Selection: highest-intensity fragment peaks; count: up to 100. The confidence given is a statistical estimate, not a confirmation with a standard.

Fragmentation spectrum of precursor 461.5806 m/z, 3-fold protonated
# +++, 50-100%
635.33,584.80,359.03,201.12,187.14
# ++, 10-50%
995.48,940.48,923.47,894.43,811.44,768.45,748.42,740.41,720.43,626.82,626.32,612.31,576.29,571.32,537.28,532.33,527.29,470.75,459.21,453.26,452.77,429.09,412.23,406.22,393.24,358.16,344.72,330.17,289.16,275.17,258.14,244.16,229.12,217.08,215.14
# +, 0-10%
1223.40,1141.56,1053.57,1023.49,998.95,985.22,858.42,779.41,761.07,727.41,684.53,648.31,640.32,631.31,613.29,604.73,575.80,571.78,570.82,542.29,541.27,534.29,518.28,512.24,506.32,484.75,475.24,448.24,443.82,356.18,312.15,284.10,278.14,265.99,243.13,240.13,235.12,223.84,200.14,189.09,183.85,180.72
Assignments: 275.17 is y2 +QK; 412.23 is y3 +H; 541.27 is y4 +E; 612.31 is y5 +A; 740.41 is y6 +K; 811.44 is y7 +A; 406.22 is y7(2+); 940.48 is y8 +E; 470.75 is y8(2+); 1053.57 is y9 +I; 527.29 is y9(2+); 584.80 is y10(2+) +D; 635.33 is y11(2+) +T; 215.14 is b2 +LT; 330.17 is b3 +D; 258.14 is y2-NH3; 518.28 is y9-H2O(2+); 575.80 is y10-H2O(2+); 576.29 is y10-NH3(2+); 626.32 is y11-H2O(2+); 312.15 is b3-H2O; 187.14 is a2; 189.09 is TD-CO internal; 200.14 is AK internal; 201.12 is DI-CO internal; 217.08 is TD internal; 229.12 is DI internal; 243.13 is IE internal; 358.16 is DIE internal; 459.21 is TDIE internal; 626.82 is y11-H2O(2+) 13C
Proposed peptide: LTDIEAKAEHQK, 99%
Molecular formula: C59H99N17O21
Calculated mass: 1381.7201 Da
Bonds covered: 10 of 11
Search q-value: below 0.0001
Source protein: AAA+ ATPase domain-containing protein (CTHT_0001590, G0RZ38)
Organism: Chaetomium thermophilum
Stretches of unproven order: Q11-K12

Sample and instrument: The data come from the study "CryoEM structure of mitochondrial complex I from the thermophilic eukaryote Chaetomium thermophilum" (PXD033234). Sample source (organism): Thermochaetoides thermophila. Experimental condition: material: purified mitochondrial complex I. The peptides result from digestion with trypsin. Mass spectrometer: Orbitrap Fusion Lumos. Fragmentation method: HCD.